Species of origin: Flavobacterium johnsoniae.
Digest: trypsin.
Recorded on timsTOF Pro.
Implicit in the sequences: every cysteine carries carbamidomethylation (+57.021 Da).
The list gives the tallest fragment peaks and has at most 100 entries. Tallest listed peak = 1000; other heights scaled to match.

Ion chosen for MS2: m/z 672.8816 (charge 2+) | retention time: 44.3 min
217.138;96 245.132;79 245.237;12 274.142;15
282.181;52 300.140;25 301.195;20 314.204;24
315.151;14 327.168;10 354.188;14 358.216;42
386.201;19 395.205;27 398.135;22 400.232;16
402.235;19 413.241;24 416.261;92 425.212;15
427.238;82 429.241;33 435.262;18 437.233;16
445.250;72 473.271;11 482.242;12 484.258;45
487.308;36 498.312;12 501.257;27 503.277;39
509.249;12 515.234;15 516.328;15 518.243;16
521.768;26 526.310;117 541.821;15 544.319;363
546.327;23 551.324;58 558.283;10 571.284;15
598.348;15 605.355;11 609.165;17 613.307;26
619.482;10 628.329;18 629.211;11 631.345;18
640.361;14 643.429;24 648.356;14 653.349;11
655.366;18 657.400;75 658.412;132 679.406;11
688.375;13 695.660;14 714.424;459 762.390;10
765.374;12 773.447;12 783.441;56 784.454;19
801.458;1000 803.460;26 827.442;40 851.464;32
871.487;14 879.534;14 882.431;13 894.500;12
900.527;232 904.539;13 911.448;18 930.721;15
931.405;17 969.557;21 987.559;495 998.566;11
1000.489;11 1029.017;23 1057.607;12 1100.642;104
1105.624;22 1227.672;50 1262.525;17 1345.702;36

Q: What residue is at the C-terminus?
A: Arginine, i.e. R.

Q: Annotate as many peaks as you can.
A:
| m/z | ion |
|---|---|
| 801.458 | b8 |
| 987.559 | y11 |
| 714.424 | y8 |
| 544.319 | b5 |
| 900.527 | y10 |
| 526.310 | b5-H2O |
| 1100.642 | y12 |
| 217.138 | a2 |
| 416.261 | y4 |
| 427.238 | b4-H2O |
| 245.132 | b2 |
| 657.400 | y7 |
| 445.250 | b4 |
| 783.441 | b8-H2O |
| 358.216 | b3 |
| 487.308 | y5 |
| 969.557 | y11-H2O |
| 631.345 | b6 |
| 274.142 | internal SVS |
| 541.821 | y12-H2O²⁺ |
| 688.375 | b7 |

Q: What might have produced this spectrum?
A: MLLSVSGIGAGIAR, strong

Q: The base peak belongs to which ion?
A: The ion b8 accounts for m/z 801.458: the first 8 residues (MLLSVSGI), charge 1+.

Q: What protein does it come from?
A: Holliday junction branch migration complex subunit RuvA (ruvA, A0A1M6RDB3), residues 73 to 86.

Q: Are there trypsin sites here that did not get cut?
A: There are none.

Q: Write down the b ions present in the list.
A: b2, b3, b4, b5, b6, b7 and b8.